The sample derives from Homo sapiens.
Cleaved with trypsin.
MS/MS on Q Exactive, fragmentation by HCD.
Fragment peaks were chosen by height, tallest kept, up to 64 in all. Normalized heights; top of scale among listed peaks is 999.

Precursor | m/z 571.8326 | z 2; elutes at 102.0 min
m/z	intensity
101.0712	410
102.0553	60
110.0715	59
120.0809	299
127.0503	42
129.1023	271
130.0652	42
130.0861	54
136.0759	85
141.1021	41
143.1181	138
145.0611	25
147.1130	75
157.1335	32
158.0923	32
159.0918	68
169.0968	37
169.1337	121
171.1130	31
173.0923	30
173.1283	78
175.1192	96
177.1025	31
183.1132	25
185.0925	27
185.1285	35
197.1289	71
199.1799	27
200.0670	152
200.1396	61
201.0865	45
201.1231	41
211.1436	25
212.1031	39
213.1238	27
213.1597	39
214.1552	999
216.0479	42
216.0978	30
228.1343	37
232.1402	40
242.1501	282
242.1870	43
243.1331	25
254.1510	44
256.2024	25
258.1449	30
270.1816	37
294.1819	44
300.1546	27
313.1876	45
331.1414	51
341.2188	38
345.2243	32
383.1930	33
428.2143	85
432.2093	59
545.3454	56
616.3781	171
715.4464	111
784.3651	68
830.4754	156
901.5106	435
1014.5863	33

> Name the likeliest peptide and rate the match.
[Carbamidomethyl]-ALADVATVLGR (prob. 0.85)

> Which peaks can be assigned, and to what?
a2	214.1552
y9	901.5106
a1	101.0712
b2	242.1501
y6	616.3781
y8	830.4754
internal-VA-CO	143.1181
y7	715.4464
y1	175.1192
b4	428.2143
internal-TV-CO	173.1283
y5	545.3454
b3	313.1876
internal-TV	201.1231
y2	232.1402
internal-VL	213.1597
internal-VLG	270.1816
internal-LA	185.1285
y10	1014.5863
internal-LA-CO	157.1335
y1-NH3	158.0923
y3	345.2243
internal-VA	171.1130
internal-AT	173.0923
internal-LAD	300.1546
internal-TV-H2O	183.1132

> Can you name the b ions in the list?
b2, b3 and b4.